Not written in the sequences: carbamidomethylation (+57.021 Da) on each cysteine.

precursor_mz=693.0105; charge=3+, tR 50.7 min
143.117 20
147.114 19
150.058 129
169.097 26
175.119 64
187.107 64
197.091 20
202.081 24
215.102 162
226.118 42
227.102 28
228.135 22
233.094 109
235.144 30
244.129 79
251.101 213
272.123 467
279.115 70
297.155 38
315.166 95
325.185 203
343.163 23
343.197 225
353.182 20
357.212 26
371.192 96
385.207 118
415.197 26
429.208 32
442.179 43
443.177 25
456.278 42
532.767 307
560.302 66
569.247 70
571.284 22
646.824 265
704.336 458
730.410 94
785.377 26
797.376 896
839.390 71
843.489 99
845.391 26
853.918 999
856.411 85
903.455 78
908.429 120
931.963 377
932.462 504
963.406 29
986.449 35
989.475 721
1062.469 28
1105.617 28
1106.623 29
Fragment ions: 175.12 y1 +R | 569.25 y4 +FSC | 908.43 y7 +PLE | 532.77 y8(2+) +R | 646.82 y10(2+) +LD | 704.34 y11(2+) +D | 797.38 y12(2+) +W | 853.92 y13(2+) +L | 903.46 y14(2+) +V | 931.96 y15(2+) +G | 989.48 y16(2+) +N[Deamidated] | 215.10 b2 +VN[Deamidated] | 272.12 b3 +G | 371.19 b4 +V | 785.38 b7 +LWD | 197.09 b2-H2O | 353.18 b4-H2O | 187.11 a2 | 244.13 a3 | 343.20 a4 | 385.21 int(N[Deamidated]GVL) | 415.20 int(LWD) | 932.46 y15(2+) M+1
Call: VN[Deamidated]GVLWDLDRPLEFSCR, 99%
Modified residues: deamidation on N2
Bond coverage: 11 of 16
Protein match: threonine--tRNA ligase (NEZAVI_LOCUS11481, A0A9P0HIP2)
Order taken from the database: L8-D9, P11-E13, F14-C16

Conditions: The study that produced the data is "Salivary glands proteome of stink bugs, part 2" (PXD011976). The analysed material came from Nezara viridula. Sample conditions: material: salivary glands; sex and stage: mature female; extract: soluble protein extract, trypsin digest. Peptides were generated by digestion with trypsin. The data come from Q Exactive Plus.